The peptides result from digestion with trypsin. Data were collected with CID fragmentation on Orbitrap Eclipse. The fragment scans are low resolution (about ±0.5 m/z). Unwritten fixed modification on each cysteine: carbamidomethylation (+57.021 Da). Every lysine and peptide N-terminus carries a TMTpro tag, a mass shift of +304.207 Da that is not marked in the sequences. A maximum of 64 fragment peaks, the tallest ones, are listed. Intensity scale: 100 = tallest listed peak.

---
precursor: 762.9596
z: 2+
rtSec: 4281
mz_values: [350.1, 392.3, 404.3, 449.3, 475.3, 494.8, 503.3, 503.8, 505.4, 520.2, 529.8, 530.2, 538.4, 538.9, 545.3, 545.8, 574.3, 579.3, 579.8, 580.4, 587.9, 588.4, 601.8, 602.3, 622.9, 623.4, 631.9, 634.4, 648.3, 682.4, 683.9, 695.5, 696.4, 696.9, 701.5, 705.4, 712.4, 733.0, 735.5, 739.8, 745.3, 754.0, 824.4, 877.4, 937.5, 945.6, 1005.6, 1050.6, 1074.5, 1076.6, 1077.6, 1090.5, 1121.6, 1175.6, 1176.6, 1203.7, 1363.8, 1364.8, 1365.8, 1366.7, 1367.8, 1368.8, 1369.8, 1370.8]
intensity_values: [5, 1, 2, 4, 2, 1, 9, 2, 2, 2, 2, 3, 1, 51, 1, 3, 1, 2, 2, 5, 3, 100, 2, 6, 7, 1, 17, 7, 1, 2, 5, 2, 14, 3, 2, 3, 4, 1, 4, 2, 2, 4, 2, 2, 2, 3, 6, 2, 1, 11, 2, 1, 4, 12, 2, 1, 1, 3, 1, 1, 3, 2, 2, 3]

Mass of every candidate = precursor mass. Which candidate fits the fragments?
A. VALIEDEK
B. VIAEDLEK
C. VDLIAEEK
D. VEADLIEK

A, that is, VALIEDEK.

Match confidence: confident
Fragment assignments: 404.3: b1, 580.4: y2, 588.4: b3, 701.5: b4, 754.0: precursor-H2O 2+, 937.5: y5, 945.6: b6, 1121.6: y7